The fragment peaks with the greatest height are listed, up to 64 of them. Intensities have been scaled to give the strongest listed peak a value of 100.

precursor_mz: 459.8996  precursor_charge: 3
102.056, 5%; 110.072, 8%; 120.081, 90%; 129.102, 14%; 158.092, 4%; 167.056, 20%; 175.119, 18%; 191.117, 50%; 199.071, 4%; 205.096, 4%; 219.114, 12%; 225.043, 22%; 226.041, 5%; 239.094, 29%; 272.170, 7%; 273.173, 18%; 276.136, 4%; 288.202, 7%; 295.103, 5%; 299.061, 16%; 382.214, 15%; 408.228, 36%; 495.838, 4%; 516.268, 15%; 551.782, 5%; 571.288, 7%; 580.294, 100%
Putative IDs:
1) AFGATDAVEQGRR - fairly high, 90%
Mods: none; Calculated monoisotopic mass: 1376.6797 Da; Precursor error: -2.0 ppm; Explained intensity: 67%; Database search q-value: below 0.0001; Order not shown by the fragments: A1-F2, T5-D6, A7-R12
Assigned peaks:
102.056, 5% <Imm-E>; 110.072, 8% <none>; 120.081, 90% <Imm-F>; 129.102, 14% <none>; 158.092, 4% <y1-17>; 167.056, 20% <none>; 175.119, 18% <y1>; 191.117, 50% <a2>; 199.071, 4% <none>; 205.096, 4% <int. FG>; 219.114, 12% <b2>; 225.043, 22% <none>; 226.041, 5% <none>; 239.094, 29% <none>; 272.170, 7% <none>; 273.173, 18% <none>; 276.136, 4% <b3>; 288.202, 7% <none>; 295.103, 5% <none>; 299.061, 16% <none>; 382.214, 15% <none>; 408.228, 36% <y7^2>; 495.838, 4% <none>; 516.268, 15% <y9^2>; 551.782, 5% <y10^2>; 571.288, 7% <y11-18^2>; 580.294, 100% <y11^2>

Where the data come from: The sample material stems from Caulobacter vibrioides. Digestion enzyme: trypsin. Spectra were recorded on Q Exactive Plus using HCD fragmentation.